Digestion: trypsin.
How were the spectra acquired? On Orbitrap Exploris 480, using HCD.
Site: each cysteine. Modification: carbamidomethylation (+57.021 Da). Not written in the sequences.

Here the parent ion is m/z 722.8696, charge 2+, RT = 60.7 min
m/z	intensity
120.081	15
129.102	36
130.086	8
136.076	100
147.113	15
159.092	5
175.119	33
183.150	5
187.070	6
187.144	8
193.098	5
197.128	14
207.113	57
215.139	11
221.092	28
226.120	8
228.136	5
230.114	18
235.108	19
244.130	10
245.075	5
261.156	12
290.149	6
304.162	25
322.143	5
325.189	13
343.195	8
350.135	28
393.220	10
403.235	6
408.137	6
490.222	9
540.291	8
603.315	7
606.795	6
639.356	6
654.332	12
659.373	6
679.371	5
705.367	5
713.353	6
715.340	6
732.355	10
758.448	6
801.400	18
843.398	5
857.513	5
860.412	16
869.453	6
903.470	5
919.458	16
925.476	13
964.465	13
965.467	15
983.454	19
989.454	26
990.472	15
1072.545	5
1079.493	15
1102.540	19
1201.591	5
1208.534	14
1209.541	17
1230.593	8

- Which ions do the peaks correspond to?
  175.119 y1+ +R; 304.162 y2+ +E; 490.222 y4+ +AD; 603.315 y5+ +L; 732.355 y6+ +E; 860.412 y7+ +Q; 989.454 y8+ +E; 1102.540 y9+ +L; 1230.593 y10+ +Q; 215.139 b2+ +IT; 343.195 b3+ +Q; 606.795 y10-H2O++; 197.128 b2-H2O+; 325.189 b3-H2O+; 187.144 a2+

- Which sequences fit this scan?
  ITQLEQELADER
Probability: 99%

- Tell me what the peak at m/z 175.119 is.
  m/z 175.119 is y1+: the last residue (R), charge 1+.

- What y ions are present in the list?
  y1, y2, y4, y5, y6, y7, y8, y9 and y10.